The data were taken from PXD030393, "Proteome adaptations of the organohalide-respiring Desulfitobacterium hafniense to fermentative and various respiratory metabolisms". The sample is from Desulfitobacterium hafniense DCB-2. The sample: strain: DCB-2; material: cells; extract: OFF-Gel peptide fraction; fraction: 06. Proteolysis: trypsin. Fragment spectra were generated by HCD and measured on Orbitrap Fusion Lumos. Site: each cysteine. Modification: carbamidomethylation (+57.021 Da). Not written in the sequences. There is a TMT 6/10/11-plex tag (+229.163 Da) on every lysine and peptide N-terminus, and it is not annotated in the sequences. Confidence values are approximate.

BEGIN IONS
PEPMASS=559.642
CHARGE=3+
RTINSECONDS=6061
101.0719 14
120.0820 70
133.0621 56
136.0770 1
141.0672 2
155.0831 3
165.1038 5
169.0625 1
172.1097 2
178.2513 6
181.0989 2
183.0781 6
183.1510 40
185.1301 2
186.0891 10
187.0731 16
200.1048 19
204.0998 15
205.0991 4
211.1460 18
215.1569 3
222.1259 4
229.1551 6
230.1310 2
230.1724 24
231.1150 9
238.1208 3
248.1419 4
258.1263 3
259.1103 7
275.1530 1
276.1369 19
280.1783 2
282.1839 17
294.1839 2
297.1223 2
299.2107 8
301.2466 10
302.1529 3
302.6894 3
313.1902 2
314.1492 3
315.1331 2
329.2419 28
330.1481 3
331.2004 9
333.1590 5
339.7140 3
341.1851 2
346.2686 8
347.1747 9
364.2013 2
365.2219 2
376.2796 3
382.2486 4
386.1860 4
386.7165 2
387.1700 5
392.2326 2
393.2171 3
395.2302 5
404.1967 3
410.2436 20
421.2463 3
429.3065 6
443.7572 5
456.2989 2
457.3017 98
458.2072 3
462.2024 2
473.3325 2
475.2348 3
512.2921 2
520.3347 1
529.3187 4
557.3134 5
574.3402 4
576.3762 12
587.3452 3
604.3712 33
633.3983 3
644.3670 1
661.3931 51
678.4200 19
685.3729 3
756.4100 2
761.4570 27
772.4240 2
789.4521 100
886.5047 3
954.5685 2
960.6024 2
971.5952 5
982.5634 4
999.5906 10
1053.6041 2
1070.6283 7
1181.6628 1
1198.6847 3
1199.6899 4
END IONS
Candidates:
* VQFGQPIAQFQAN (confidence 0.99)
Modified residues: only the fixed ones; Chemical formula: C74[13C]4H118N19[15N]O21; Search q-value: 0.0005; Taxon: Desulfitobacterium hafniense; Neutral mass: 1675.904 Da; Peptide ends: one end was not made by the enzyme; Stretches of unproven order: F10-Q11
Peak annotations: immonium Q at 101.0719, immonium F at 120.0820, y1 at 133.0621, int(AQ-CO) at 172.1097, int(PI-CO) at 183.1510, int(IA) at 185.1301, y2-H2O at 186.0891, y2-NH3 at 187.0731, int(AQ) at 200.1048, y2 at 204.0998, int(FG) at 205.0991, int(PI) at 211.1460, intact tag at 230.1724, int(QF-CO) at 248.1419, int(QF) at 276.1369, int(PIA) at 282.1839, a1 at 301.2466, int(IAQ) at 313.1902, y3-H2O at 314.1492, y3-NH3 at 315.1331, b1 at 329.2419, int(QFG) at 333.1590, int(AQF) at 347.1747, int(QFQ) at 404.1967, int(QPIA) at 410.2436, a2 at 429.3065, b2 at 457.3017, y4-NH3 at 462.2024, int(AQFQ) at 475.2348, int(PIAQF) at 557.3134, a3 at 576.3762, b3-NH3 at 587.3452, b3 at 604.3712, a4 at 633.3983, b4-NH3 at 644.3670, b4 at 661.3931, int(PIAQFQ) at 685.3729, a5 at 761.4570, b5-NH3 at 772.4240, b5 at 789.4521, b6 at 886.5047, a7 at 971.5952, b7-NH3 at 982.5634, b7 at 999.5906, b8-NH3 at 1053.6041, b8 at 1070.6283, b9-NH3 at 1181.6628, b9 at 1198.6847, b9 isotope at 1199.6899